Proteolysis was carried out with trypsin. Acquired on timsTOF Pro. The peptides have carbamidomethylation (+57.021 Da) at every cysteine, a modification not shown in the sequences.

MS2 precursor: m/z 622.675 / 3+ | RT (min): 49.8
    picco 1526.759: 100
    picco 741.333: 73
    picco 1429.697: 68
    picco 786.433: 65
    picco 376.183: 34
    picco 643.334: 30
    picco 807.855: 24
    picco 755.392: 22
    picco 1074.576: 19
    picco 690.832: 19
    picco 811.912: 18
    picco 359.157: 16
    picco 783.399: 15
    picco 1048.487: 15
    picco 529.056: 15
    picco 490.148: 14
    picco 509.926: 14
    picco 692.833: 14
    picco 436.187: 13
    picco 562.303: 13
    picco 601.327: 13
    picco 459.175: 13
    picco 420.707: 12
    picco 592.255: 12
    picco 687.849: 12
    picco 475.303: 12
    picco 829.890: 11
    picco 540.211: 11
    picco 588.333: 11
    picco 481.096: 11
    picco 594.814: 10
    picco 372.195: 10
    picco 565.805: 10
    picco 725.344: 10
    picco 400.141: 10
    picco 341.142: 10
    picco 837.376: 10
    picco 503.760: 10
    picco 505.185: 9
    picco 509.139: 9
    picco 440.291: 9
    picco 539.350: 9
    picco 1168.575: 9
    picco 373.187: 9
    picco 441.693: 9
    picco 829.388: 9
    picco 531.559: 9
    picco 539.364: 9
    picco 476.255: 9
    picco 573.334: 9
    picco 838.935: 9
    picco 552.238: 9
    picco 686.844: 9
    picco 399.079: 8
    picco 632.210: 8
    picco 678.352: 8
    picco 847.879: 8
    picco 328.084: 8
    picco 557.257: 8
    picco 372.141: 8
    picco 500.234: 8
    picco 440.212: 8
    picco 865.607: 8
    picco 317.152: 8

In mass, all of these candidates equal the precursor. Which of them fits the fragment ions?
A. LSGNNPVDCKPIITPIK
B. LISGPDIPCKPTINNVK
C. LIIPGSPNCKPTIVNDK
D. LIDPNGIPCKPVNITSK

C, peptide LIIPGSPNCKPTIVNDK. The number of matched b and y ions is 1 for A, 0 for B, 9 for C and 0 for D.

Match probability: 99%
Peaks accounted for: 359.157 y(3)-NH3, 376.183 y(3), 588.333 y(5), 594.814 y(10) 2+, 643.334 y(11) 2+, 686.844 y(12) 2+, 786.433 y(7), 811.912 y(15)-NH3 2+, 1074.576 y(9), 1429.697 y(13), 1526.759 y(14)